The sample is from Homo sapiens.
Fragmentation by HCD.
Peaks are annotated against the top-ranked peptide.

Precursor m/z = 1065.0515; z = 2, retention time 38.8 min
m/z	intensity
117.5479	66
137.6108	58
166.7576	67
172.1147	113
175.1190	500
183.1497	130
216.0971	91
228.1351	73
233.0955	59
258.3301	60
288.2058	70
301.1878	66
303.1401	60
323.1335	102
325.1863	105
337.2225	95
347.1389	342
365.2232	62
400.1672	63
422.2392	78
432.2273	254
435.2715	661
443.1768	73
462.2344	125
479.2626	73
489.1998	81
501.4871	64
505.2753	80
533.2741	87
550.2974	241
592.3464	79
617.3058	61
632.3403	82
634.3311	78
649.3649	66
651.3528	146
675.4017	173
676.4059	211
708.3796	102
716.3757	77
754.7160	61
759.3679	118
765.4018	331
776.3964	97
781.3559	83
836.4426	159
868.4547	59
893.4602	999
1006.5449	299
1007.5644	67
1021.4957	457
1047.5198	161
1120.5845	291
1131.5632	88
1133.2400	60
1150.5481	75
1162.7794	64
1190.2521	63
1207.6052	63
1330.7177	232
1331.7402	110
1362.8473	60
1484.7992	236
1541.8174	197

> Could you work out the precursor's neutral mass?
Applying (m/z − 1.00728) × 2 yields 2128.088 Da.

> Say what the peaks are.
y1	175.12
y6	651.35
y7	708.38
y8	765.40
y9	836.44
y10	893.46
y11	1006.54
y12	1120.58
y14	1330.72
y16	1484.80
y17	1541.82
b2	233.10
b4	347.14
y6-NH3	634.33
internal TGG	216.10
internal IN	228.14
internal PIN	325.19
internal PGPIN	479.26
internal PGPINI	592.35

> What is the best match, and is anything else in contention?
{"MTGGIQGPGPINIGAGGPPQGPR": "99%"}

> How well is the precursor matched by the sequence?
Calculated m/z: 1065.0497; error: +1.7 ppm.

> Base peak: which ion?
m/z: 893.4602 | Ion: y10 | Description: the last 10 residues (GAGGPPQGPR), charge 1+

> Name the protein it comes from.
Cleavage stimulation factor subunit 2 tau variant (CSTF2T, Q9H0L4), residues 471 to 493.

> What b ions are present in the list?
b2 and b4.